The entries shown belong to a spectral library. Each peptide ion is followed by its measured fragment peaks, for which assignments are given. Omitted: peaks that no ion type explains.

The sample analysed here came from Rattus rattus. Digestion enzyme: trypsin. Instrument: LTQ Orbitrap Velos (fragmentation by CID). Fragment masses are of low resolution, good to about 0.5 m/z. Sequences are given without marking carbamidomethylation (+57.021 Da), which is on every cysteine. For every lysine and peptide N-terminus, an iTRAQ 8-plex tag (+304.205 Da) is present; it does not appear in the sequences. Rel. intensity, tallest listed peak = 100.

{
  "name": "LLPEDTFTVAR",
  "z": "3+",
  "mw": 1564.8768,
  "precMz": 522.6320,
  "peaks": [[345.37, 9, "y3"], [396.41, 5, "y7-H2O²⁺"], [418.40, 32, "b1"], [446.36, 30, "y4"], [447.34, 7, "y4 iso1"], [487.44, 27, "b6²⁺"], [531.40, 100, "b2"], [532.42, 18, "b2 iso1"], [551.99, 22, "b7-H2O²⁺"], [560.93, 11, "b7²⁺"], [593.38, 18, "y5"], [594.39, 6, "y5 iso1"], [611.58, 10, "b8²⁺"], [652.10, 11, "b9-H2O²⁺"], [676.49, 5, "y6-H2O"], [694.45, 6, "y6"], [757.57, 5, "b4"], [791.53, 15, "y7-H2O"], [809.53, 15, "y7"], [810.53, 6, "y7 iso1"], [920.54, 8, "y8-H2O"], [938.55, 6, "y8"], [955.63, 6, "b6-H2O"], [973.63, 6, "b6"], [1017.57, 5, "y9-H2O"]]
}
Estimated probability: 99%

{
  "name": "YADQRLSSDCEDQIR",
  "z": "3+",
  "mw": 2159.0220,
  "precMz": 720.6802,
  "peaks": [[416.38, 21, "y3"], [417.35, 4, "y3 iso1"], [468.38, 11, "b1"], [531.34, 7, "y4"], [539.30, 4, "b2"], [654.44, 82, "b3"], [655.42, 21, "b3 iso1"], [670.84, 14, "b9²⁺"], [745.28, 40, "y12-H2O²⁺ or y12-NH3²⁺"], [754.17, 100, "y12²⁺"], [815.71, 4, "b11²⁺"], [820.47, 26, "y6"], [821.51, 10, "y6 iso1"], [873.20, 19, "b12²⁺"], [1091.50, 9, "y9-H2O"], [1222.58, 5, "y10"]]
}
Estimated probability: 99%

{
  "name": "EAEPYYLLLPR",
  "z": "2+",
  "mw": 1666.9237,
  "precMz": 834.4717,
  "peaks": [[272.35, 4, "y2"], [385.34, 4, "y3"], [434.29, 36, "b1"], [435.38, 4, "b1 iso1"], [498.38, 4, "y4"], [505.32, 20, "b2"], [606.39, 10, "a3"], [611.56, 5, "y5"], [634.42, 47, "b3"], [635.45, 7, "b3 iso1"], [774.66, 4, "y6"], [894.54, 7, "b5"], [1034.70, 100, "y8"], [1035.68, 48, "y8 iso1"], [1057.59, 9, "b6"], [1163.68, 19, "y9"], [1164.70, 10, "y9 iso1"], [1170.67, 9, "b7"], [1234.68, 46, "y10"], [1235.70, 31, "y10 iso1"], [1283.71, 9, "b8"], [1284.63, 5, "b8 iso1"], [1396.74, 7, "b9"], [1397.83, 6, "b9 iso1"]]
}
Estimated probability: 99%

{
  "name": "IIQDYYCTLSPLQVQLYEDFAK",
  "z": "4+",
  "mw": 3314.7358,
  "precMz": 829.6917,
  "peaks": [[451.35, 81, "y1"], [522.20, 96, "y2"], [659.49, 82, "b3"], [669.66, 59, "y3"], [784.59, 62, "y4"], [937.82, 93, "b5"], [938.72, 36, "b5 iso1"], [1019.86, 35, "y15-H2O²⁺"], [1028.78, 100, "y15²⁺"], [1076.78, 52, "y6"], [1100.76, 72, "b6"], [1101.84, 38, "b6 iso1"], [1343.79, 72, "b8-H2O"]]
}
Estimated probability: 99%

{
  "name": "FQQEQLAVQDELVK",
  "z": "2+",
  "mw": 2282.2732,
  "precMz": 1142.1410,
  "peaks": [[451.34, 82, "y1"], [550.38, 24, "y2"], [580.32, 29, "b2"], [708.41, 29, "b3"], [774.65, 19, "y4-H2O"], [792.49, 48, "y4"], [793.59, 16, "y4 iso1"], [837.52, 43, "b4"], [838.51, 21, "b4 iso1"], [907.60, 26, "y5"], [965.54, 74, "b5"], [966.58, 27, "b5 iso1"], [1018.64, 23, "y6-NH3"], [1035.66, 23, "y6"], [1078.63, 90, "b6"], [1079.62, 39, "b6 iso1"], [1149.63, 70, "b7"], [1150.62, 39, "b7 iso1"], [1205.70, 39, "y8"], [1206.69, 26, "y8 iso1"], [1248.63, 100, "b8"], [1249.68, 62, "b8 iso1"], [1318.80, 25, "y9"], [1376.73, 33, "b9"], [1377.77, 23, "b9 iso1"], [1491.78, 63, "b10"], [1492.74, 47, "b10 iso1"], [1620.75, 21, "b11"], [1621.76, 18, "b11 iso1"], [1733.89, 37, "b12"], [1734.85, 27, "b12 iso1"], [1815.07, 19, "y13-NH3 or b13-H2O"], [1833.09, 81, "b13"], [1834.03, 80, "b13 iso1"]]
}
Estimated probability: 99%